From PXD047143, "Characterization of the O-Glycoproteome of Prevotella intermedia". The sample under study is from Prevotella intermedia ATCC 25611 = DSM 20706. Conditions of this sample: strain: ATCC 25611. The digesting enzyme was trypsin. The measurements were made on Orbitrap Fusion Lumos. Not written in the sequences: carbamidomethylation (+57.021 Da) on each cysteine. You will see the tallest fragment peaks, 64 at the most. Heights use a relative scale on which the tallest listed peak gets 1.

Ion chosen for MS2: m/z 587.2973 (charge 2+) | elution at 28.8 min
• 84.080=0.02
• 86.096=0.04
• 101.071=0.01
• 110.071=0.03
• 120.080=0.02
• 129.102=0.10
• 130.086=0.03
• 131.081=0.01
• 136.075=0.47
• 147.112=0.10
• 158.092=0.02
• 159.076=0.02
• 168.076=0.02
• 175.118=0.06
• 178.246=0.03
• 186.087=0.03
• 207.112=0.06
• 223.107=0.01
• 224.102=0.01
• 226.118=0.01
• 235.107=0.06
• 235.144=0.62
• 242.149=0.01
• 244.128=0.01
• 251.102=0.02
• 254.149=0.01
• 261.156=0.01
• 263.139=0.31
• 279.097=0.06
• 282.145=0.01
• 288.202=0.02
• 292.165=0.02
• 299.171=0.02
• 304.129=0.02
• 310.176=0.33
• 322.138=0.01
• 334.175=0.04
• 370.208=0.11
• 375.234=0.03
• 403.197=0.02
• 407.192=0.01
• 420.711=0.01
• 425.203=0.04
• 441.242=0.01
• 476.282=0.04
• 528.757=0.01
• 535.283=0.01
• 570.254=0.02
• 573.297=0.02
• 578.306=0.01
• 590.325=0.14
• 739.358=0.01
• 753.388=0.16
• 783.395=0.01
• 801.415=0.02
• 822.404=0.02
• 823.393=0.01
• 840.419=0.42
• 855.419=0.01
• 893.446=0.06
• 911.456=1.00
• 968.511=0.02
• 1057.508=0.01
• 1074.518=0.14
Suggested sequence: VYASYNTSLR
Probability: 99%
PTMs: none | Share of listed intensity explained: 76% | Bond coverage: 9 of 9 | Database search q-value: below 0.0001 | Observed mass: 1172.580 Da | Order not shown by the fragments: none
Explained peaks: {"86.096": "immonium L/I", "131.081": "internal AS-CO", "136.075": "immonium Y", "158.092": "y1-NH3", "159.076": "internal AS", "175.118": "y1", "207.112": "internal YA-CO", "223.107": "internal SY-CO", "235.107": "internal YA", "235.144": "a2", "251.102": "internal SY", "263.139": "b2", "288.202": "y2", "304.129": "internal YAS-H2O", "322.138": "internal YAS", "334.175": "b3", "375.234": "y3", "403.197": "b4-H2O", "420.711": "y7^2", "476.282": "y4", "528.757": "y9-H2O^2", "573.297": "y5-NH3", "590.325": "y5", "753.388": "y6", "822.404": "y7-H2O", "823.393": "y7-NH3", "840.419": "y7", "893.446": "y8-H2O", "911.456": "y8", "1074.518": "y9"}